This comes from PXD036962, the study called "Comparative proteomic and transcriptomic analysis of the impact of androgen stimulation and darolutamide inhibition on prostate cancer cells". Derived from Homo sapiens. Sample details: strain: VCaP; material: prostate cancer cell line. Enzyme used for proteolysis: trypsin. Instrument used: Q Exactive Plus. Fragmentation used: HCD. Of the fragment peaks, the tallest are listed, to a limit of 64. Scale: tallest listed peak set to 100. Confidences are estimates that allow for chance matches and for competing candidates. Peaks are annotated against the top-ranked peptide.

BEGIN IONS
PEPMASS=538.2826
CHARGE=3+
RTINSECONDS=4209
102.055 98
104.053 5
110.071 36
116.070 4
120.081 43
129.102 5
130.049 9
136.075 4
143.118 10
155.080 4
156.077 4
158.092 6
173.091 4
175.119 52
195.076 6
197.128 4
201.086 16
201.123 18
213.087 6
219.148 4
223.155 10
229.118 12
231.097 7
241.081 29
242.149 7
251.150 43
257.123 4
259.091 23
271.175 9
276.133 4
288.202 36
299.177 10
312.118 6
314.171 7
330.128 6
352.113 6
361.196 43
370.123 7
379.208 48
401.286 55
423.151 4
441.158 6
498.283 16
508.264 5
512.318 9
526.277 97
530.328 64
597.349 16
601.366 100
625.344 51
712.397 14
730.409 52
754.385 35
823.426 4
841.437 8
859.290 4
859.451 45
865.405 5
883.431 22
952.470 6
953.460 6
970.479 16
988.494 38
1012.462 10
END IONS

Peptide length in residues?
13 residues long.

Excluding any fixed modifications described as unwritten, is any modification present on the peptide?
No reportable modification.

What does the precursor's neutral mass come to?
By the relation M = (m/z − 1.00728) × 3, M is 1611.826 Da.

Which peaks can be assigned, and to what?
[(175.119, "y1 +R"), (288.202, "y2 +L"), (401.286, "y3 +L"), (530.328, "y4 +E"), (601.366, "y5 +A"), (730.409, "y6 +E"), (859.451, "y7 +E"), (988.494, "y8 +E"), (251.150, "b2 +HL"), (379.208, "b3 +Q"), (526.277, "b4 +F"), (625.344, "b5 +V"), (754.385, "b6 +E"), (883.431, "b7 +E"), (1012.462, "b8 +E"), (158.092, "y1-NH3"), (271.175, "y2-NH3"), (512.318, "y4-H2O"), (712.397, "y6-H2O"), (841.437, "y7-H2O"), (970.479, "y8-H2O"), (361.196, "b3-H2O"), (508.264, "b4-H2O"), (223.155, "a2"), (498.283, "a4"), (597.349, "a5"), (173.091, "int. EA-CO"), (201.086, "int. EA"), (201.123, "int. VE-CO"), (229.118, "int. VE"), (231.097, "int. EE-CO"), (241.081, "int. EE-H2O"), (242.149, "int. LQ"), (259.091, "int. EE"), (276.133, "int. QF"), (312.118, "int. EEA-H2O"), (314.171, "int. AEL"), (330.128, "int. EEA"), (102.055, "immonium E"), (110.071, "immonium H"), (120.081, "immonium F")]

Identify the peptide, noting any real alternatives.
HLQFVEEEAELLR, 0.99